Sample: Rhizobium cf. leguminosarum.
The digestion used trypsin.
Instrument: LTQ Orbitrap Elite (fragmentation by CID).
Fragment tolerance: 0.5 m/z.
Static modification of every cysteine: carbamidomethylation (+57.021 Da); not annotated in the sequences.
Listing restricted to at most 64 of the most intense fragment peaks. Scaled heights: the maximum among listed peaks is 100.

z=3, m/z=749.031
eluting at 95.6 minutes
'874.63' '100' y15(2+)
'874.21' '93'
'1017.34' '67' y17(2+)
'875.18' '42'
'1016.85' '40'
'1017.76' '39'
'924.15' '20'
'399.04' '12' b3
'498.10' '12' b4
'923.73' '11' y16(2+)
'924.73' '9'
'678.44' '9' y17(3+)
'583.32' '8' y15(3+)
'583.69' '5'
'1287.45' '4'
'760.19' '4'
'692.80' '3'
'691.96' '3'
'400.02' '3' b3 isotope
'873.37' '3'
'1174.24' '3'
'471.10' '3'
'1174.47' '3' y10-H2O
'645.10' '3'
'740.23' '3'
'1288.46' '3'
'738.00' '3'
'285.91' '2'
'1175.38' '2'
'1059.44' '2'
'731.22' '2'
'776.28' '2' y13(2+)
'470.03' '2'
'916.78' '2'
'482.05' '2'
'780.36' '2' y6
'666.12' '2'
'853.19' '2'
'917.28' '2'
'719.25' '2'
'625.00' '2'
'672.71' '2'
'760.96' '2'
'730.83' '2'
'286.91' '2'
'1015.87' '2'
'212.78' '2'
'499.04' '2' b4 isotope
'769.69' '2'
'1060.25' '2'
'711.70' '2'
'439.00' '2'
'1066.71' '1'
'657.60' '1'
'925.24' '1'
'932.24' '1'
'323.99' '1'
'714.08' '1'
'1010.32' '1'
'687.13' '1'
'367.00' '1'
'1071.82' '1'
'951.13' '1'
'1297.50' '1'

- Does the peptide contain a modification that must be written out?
  No, nothing to report.

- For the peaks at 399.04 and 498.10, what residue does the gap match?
  The residue matching the gap of 99.06 is valine (V), residue mass 99.07.

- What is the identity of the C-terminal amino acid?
  The residue is lysine (K).

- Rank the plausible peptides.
  LVWVPVDDEGAFHIEDFEK
ID confidence: very high